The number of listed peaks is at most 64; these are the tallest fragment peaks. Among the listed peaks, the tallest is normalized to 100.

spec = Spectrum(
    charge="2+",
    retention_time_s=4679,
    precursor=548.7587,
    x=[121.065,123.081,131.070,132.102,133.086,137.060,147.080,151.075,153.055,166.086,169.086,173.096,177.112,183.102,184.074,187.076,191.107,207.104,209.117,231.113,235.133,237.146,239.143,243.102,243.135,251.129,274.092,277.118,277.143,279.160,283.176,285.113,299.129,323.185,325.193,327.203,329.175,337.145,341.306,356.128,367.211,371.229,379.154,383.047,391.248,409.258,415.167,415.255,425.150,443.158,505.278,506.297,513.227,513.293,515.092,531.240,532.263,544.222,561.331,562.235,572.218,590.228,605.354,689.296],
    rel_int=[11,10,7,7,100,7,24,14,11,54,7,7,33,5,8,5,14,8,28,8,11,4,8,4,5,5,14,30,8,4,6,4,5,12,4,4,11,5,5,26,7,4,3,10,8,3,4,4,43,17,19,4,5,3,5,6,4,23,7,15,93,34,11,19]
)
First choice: [-17.0265]-QPM[+15.9949]SFVLEF, probability 99%
Mods: cyclisation to pyroglutamate on the N-terminus and oxidation on M3 | Monoisotopic mass: 1095.4947 Da | Precursor mass error: +7.4 ppm | Stretches of unproven order: Q1-M3, L7-E8
Annotated peaks: [(572.218, "b5-H2O"), (166.086, "y1"), (425.150, "b4-H2O"), (590.228, "b5"), (277.118, "y2-H2O"), (356.128, "b3"), (689.296, "b6"), (443.158, "b4"), (562.235, "a5"), (415.167, "a4")]

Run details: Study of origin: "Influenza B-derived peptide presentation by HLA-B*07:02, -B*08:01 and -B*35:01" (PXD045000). The sample was obtained from Homo sapiens. Cryomilled cell lysis, HLA-I immunoaffinity purification with W6/32, acid elution, RP-HPLC fractionation pooled into 9 pools, iRT peptides spiked; DDA LC-MS/MS on Q Exactive Plus. Sample conditions: strain: C1R.B*35:01; material: B-lymphoblastoid cells; genotype: transfected with HLA-B*35:01; treatment: uninfected; extract: HLA class I peptides immunopurified with W6/32 antibody; fraction: pool 9. No protease digestion was performed before the peptides were measured.